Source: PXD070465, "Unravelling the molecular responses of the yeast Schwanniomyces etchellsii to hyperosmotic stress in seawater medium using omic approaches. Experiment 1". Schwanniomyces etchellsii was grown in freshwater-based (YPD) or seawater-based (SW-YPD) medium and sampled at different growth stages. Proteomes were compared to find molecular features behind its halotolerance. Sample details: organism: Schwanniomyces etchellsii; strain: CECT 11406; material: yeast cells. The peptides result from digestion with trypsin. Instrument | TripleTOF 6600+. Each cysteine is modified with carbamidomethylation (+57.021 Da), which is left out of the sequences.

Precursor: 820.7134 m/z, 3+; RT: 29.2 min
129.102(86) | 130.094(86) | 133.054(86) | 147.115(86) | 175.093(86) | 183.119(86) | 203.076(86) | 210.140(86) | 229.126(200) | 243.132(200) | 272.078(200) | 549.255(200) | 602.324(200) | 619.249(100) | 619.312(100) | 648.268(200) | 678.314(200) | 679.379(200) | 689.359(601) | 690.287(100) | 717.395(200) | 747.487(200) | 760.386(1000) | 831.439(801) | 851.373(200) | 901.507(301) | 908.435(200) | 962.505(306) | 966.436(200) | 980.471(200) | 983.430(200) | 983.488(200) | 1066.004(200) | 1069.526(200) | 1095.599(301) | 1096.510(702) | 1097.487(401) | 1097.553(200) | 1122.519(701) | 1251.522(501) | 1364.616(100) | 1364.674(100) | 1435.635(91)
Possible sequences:
1) DPHAYINGDIIECMAASDNVVR, fairly confident
Modifications: only the fixed ones; Chemical formula: C103H162N30O36S2; Calculated monoisotopic mass: 2459.1209 Da; Precursor error: -1.0 ppm; Matched intensity: 49%; Backbone bonds with an ion: 8 of 21; Observed mass: 2459.118 Da
Annotated peaks: 243.13 internal IE, 602.32 y5, 689.36 y6, 760.39 y7, 831.44 y8, 851.37 b8-NH3, 983.43 b9, 1096.51 b10, 1122.52 y10, 1251.52 y11, 1364.62 y12